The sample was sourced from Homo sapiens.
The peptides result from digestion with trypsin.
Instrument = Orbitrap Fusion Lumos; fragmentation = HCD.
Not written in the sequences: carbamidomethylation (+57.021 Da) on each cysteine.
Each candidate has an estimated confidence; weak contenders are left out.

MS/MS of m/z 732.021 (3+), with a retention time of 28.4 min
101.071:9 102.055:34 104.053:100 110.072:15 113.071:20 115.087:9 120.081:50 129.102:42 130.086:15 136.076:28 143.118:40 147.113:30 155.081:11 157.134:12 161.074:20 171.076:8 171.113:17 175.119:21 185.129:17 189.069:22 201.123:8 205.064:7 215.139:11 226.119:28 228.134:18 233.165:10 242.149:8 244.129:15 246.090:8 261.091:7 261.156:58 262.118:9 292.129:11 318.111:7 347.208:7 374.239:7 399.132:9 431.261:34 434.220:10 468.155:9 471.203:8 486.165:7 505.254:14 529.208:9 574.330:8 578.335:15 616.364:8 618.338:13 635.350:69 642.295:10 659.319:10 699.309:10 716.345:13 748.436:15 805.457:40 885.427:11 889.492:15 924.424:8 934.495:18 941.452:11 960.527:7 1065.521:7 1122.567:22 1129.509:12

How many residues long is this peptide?
It has 23 residues.

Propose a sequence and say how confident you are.
GIGM(ox)GNIGPAGMGMEGIGFGINK
Est. probability: 99%
Other contenders: none close

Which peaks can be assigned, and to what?
immonium E 102.055; immonium M 104.053; immonium F 120.081; y1-H2O 129.102; y1-NH3 130.086; a2 143.118; y1 147.113; internal GP 155.081; internal GM-CO 161.074; b2 171.113; internal GM 189.069; internal GM(ox) 205.064; internal GPA 226.119; b3 228.134; y2-NH3 244.129; internal GMG 246.090; internal ME 261.091; y2 261.156; internal GFG 262.118; internal GME 318.111; y3 374.239; y4 431.261; b6-NH3 529.208; y5 578.335; y6 635.350; b7-NH3 642.295; b7 659.319; b8-NH3 699.309; b8 716.345; y7 748.436; y8 805.457; b11-NH3 924.424; y9 934.495; b11 941.452; b13-CH4SO 1065.521; y11 1122.567; b13 1129.509

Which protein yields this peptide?
Heterogeneous nuclear ribonucleoprotein M (HNRNPM, P52272), residues 323 to 345.